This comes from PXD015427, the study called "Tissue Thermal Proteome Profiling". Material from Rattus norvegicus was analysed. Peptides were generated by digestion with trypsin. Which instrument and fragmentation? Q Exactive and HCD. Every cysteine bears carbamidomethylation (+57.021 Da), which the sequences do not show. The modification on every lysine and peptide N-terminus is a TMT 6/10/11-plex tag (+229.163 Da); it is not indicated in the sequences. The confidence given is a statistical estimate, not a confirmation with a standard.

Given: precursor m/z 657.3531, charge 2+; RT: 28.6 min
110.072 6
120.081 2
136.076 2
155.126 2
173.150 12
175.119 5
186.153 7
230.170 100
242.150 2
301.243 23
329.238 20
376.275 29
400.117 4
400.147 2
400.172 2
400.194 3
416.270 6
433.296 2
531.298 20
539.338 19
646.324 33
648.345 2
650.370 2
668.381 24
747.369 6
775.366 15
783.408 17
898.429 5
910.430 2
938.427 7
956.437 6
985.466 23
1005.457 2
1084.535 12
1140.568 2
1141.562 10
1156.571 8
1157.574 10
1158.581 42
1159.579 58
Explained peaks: immonium Y (136.076), intact tag (230.170), a(1) (301.243), b(1) (329.238), y(1) (376.275), b(2) (416.270), b(3) (531.298), y(2) (539.338), b(4) (646.324), precursor-H2O++ (648.345), y(3)-H2O (650.370), y(3) (668.381), a(5) (747.369), b(5) (775.366), y(4) (783.408), y(5) (898.429), a(6) (910.430), b(6) (938.427), y(6) (985.466)
Likeliest peptide: VSDDEYK
Probability correct: 99%
Formula: C52[13C]8H94N10[15N]2O20 | Theoretical neutral mass: 1312.6916 Da | Precursor mass error: +0.0 ppm | Intensity explained: 64% | Backbone bonds with an ion: 6 of 6 | Taxon: Rattus norvegicus | Residues whose order the peaks leave open: none